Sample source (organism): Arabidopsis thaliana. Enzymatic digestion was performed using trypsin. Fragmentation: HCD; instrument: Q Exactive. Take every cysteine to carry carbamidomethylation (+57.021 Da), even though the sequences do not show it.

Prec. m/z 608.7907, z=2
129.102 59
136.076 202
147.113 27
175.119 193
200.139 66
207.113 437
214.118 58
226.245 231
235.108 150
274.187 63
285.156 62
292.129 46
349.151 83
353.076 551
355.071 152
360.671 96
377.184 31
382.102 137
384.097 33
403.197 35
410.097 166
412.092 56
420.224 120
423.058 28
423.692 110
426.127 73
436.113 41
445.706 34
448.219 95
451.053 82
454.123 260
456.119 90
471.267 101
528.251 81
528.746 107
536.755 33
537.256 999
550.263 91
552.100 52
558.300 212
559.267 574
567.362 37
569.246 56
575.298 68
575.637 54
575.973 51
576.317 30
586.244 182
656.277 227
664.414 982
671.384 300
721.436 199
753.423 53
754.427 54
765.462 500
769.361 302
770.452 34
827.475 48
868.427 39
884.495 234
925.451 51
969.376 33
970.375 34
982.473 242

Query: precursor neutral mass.
1215.567 Da, found by subtracting 1.00728 from the m/z and multiplying the difference by 2.

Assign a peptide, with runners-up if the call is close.
AYGGVLSGS(ph)AVR (confidence 95%)

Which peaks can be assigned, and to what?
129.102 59 ?
136.076 202 immonium Y
147.113 27 ?
175.119 193 y1
200.139 66 ?
207.113 437 a2
214.118 58 int(GGV)
226.245 231 ?
235.108 150 b2
274.187 63 y2
285.156 62 ?
292.129 46 b3
349.151 83 b4
353.076 551 ?
355.071 152 ?
360.671 96 ?
377.184 31 int(YGGV)
382.102 137 ?
384.097 33 ?
403.197 35 ?
410.097 166 ?
412.092 56 ?
420.224 120 a5
423.058 28 ?
423.692 110 ?
426.127 73 ?
436.113 41 ?
445.706 34 ?
448.219 95 b5
451.053 82 ?
454.123 260 ?
456.119 90 ?
471.267 101 y5-H3PO4
528.251 81 ?
528.746 107 ?
536.755 33 ?
537.256 999 ?
550.263 91 ?
552.100 52 ?
558.300 212 y6-H3PO4
559.267 574 ?
567.362 37 ?
569.246 56 y5
575.298 68 ?
575.637 54 ?
575.973 51 ?
576.317 30 ?
586.244 182 ?
656.277 227 y6
664.414 982 ?
671.384 300 y7-H3PO4
721.436 199 ?
753.423 53 ?
754.427 54 ?
765.462 500 ?
769.361 302 y7
770.452 34 y8-H3PO4
827.475 48 y9-H3PO4
868.427 39 y8
884.495 234 y10-H3PO4
925.451 51 y9
969.376 33 ?
970.375 34 ?
982.473 242 y10

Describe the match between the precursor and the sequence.
+1.6 ppm, based on a calculated m/z of 608.7897.

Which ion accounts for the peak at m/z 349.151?
What appears at m/z 349.151 is b4, namely the first 4 residues (AYGG), charge 1+.

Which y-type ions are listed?
y1, y2, y5, y6, y7, y8, y9 and y10.